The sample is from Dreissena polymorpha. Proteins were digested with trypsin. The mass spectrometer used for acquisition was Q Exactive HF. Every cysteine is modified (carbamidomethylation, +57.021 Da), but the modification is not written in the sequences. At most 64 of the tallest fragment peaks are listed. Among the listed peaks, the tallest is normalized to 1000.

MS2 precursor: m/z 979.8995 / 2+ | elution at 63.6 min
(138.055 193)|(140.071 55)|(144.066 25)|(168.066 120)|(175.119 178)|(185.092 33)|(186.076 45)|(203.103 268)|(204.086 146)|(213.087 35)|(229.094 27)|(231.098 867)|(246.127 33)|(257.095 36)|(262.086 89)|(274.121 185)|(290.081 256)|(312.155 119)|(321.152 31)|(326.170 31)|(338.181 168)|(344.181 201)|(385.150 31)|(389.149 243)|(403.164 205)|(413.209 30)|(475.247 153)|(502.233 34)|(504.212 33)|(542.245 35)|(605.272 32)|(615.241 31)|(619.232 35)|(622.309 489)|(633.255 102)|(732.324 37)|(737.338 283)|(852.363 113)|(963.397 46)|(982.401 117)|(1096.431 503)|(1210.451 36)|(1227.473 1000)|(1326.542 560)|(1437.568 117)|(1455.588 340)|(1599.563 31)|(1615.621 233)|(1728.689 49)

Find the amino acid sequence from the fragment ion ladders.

The precursor at m/z 979.8995, charge 2+, has a neutral mass of 1957.784 Da.

y series, read from the C-terminus, beginning at water plus a proton (19.018):
y1 175.119: +156.101 = R
y2 338.181: +163.062 = Y
y4 622.309: +284.128 = a gap (could be F + H, in either order)
y5 737.338: +115.029 = D
y6 852.363: +115.025 = D
y8 1096.431: +244.068 = a gap (could be D + E, in either order)
y9 1227.473: +131.042 = M
y10 1326.542: +99.069 = V
y11 1455.588: +129.046 = E
y12 1615.621: +160.033 = C(+57.02)
y13 1728.689: +113.068 = L/I
MH+ - last y ion: 230.10 = a gap (could be E + T, or M + V, in either order)

The b series is read from the N-terminus and starts from a proton (1.007):
b2 231.098: +230.091 = a gap (could be E + T, or M + V, in either order)
b3 344.181: +113.083 = L/I
b4 504.212: +160.031 = C(+57.02)
b5 633.255: +129.043 = E
b6 732.324: +99.069 = V

Reading, N- to C-terminus: <gap 230.091>LCEVM<gap 244.068>DD<gap 284.128>YR (unresolved stretches are given as masses). Leu and Ile weigh the same, so both are written L.

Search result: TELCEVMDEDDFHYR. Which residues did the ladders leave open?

- TE: calculated 230.090, observed 230.091
- DE: calculated 244.070, observed 244.068
- FH: calculated 284.127, observed 284.128
Total: 1957.782 Da calculated, 1957.784 Da from the precursor.

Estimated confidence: 0.99
Fragment assignments:
  175.119 y1
  203.103 a2
  213.087 b2-H2O
  231.098 b2
  246.127 int(LC-CO)
  262.086 int(CE-CO)
  274.121 int(LC)
  290.081 int(CE)
  321.152 y2-NH3
  326.170 b3-H2O
  338.181 y2
  344.181 b3
  389.149 int(CEV)
  403.164 int(ELC)
  502.233 int(LCEV)
  504.212 b4
  615.241 b5-H2O
  622.309 y4
  633.255 b5
  732.324 b6
  737.338 y5
  852.363 y6
  963.397 y7-H2O
  1096.431 y8
  1210.451 y9-NH3
  1227.473 y9
  1326.542 y10
  1437.568 y11-H2O
  1455.588 y11
  1615.621 y12
  1728.689 y13